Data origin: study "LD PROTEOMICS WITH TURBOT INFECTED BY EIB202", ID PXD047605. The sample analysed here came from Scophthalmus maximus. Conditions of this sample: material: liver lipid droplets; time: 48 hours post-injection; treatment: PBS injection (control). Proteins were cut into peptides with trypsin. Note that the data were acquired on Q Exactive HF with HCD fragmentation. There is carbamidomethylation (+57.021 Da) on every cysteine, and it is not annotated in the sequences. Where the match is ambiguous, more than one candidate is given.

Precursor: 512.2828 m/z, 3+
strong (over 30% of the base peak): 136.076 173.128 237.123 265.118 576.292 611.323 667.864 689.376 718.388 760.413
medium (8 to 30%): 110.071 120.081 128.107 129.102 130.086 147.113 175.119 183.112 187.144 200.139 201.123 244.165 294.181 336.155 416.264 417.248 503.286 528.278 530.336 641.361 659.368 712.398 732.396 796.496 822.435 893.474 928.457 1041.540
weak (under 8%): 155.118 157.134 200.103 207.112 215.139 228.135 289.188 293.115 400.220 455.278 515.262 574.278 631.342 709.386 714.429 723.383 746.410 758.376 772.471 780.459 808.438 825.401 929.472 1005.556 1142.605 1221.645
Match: VTLSEGPHHVAIFK
Chance of being right: 0.99
Elemental formula: C71H111N19O19; Error: -2.5 ppm; Explained intensity: 32%; Backbone bonds with an ion: 8 of 13; Measured neutral mass: 1533.827 Da; Order not fixed by the main ion series: S4-E5, G6-H8, V10-I12
Fragment matches:
110.071,immonium H
120.081,immonium F
129.102,y1-H2O
130.086,y1-NH3
147.113,y1
173.128,a2
183.112,b2-H2O
201.123,b2
289.188,y5 2+
294.181,y2
503.286,y9 2+
611.323,y11 2+
667.864,y12 2+
709.386,y13-H2O 2+
714.429,y6
718.388,y13 2+
1005.556,y9
1221.645,y11